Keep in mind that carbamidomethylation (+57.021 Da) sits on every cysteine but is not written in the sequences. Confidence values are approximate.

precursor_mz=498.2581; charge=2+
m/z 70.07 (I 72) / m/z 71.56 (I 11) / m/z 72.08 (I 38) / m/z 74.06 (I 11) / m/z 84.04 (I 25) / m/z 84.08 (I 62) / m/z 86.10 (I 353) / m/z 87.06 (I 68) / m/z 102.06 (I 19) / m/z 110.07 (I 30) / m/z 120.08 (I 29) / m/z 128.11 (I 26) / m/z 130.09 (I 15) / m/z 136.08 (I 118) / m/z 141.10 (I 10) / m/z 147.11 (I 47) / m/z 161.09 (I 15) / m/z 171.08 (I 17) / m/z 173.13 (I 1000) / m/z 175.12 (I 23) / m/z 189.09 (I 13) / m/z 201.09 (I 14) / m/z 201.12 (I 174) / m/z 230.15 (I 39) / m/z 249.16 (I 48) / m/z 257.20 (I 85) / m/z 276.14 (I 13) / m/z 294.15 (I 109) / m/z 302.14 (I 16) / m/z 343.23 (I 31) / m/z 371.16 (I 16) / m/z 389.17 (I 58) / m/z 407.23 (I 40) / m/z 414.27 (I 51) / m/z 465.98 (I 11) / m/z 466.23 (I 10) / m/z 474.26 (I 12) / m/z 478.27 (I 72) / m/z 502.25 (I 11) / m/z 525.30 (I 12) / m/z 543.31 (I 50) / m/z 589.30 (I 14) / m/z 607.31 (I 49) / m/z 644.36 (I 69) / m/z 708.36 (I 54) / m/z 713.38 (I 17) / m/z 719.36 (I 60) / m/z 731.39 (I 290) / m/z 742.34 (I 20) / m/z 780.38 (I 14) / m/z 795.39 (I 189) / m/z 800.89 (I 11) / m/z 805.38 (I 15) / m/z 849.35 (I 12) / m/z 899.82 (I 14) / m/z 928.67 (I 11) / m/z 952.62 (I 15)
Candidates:
* SLSTEALM[+15.9949]K	99%
Mods: oxidation on M8; Elemental formula: C41H74N10O16S; Theoretical neutral mass: 994.5005 Da; Error: +1.2 ppm; Backbone bonds with an ion: 7 of 8; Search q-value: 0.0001
Peak identities: a2 173.13, immonium L/I 86.10, y7-CH4SO 731.39, y7 795.39, b2 201.12, y2 294.15, y4 478.27, y6-CH4SO 644.36, immonium K-NH3 84.08, STEA internal 389.17, y6 708.36, y4-CH4SO 414.27, y5-CH4SO 543.31, y5 607.31, y1 147.11, y3 407.23, y2-CH4SO 230.15, y3-CH4SO 343.23, immonium E-H2O 84.04, immonium E 102.06, ST-H2O internal 171.08, TEA internal 302.14, ST-CO internal 161.09, y1-NH3 130.09, EA internal 201.09, y5-H2O 589.30, ST internal 189.09, y2-H2O 276.14, immonium T 74.06

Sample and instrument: Origin (species): Schistosoma mansoni. Sample details: material: esophageal fragment; time: adult, 45 days after mouse infection. enzyme=trypsin.